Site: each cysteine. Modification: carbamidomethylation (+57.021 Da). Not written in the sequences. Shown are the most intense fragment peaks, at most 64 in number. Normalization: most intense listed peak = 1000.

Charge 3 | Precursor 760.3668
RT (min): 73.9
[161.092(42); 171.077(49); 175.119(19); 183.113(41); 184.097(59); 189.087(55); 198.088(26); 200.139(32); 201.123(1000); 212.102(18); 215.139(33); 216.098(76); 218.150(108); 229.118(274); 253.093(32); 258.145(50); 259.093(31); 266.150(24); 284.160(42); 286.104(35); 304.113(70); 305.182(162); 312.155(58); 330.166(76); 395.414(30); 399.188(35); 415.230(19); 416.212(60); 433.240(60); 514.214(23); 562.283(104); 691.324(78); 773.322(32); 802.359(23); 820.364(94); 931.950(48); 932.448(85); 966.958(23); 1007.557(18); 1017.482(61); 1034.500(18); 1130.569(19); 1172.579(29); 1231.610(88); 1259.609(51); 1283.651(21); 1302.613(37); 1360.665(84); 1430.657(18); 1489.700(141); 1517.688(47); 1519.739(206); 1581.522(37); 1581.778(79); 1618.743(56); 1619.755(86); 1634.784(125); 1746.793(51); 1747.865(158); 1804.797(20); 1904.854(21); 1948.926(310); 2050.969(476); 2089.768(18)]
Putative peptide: N[Deamidated]LTSDLDSLRETLEEEQSAK
How sure: 0.98
Precursor error: -1.2 ppm | Explained intensity: 68% | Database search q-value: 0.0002 | Measured neutral mass: 2278.079 Da | Order not shown by the fragments: N1-L2, D7-E11, T12-L13, A19-K20
Annotated peaks:
161.09  internal-TS-CO
171.08  internal-TS-H2O
189.09  internal-TS
198.09  internal-QS-H2O
200.14  y2-H2O
201.12  a2
215.14  internal-LT
216.10  internal-QS
218.15  y2
229.12  b2
259.09  internal-EE
286.10  internal-TSD-H2O
304.11  internal-TSD
305.18  y3
312.16  b3-H2O
330.17  b3
399.19  b4-H2O
415.23  y4-H2O
416.21  y4-NH3
433.24  y4
514.21  b5-H2O
562.28  y5
691.32  y6
802.36  y7-H2O
820.36  y7
931.95  y16²⁺
932.45  y16²⁺ iso1
966.96  y17-NH3²⁺
1017.48  y9-NH3
1034.50  y9
1302.61  y11-NH3
1634.78  y14
1747.87  y15
2050.97  y18

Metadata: Taxonomy: Schistosoma mansoni. Experimental condition: material: esophageal fragment; time: adult, 45 days after mouse infection. Proteins were proteolysed with trypsin.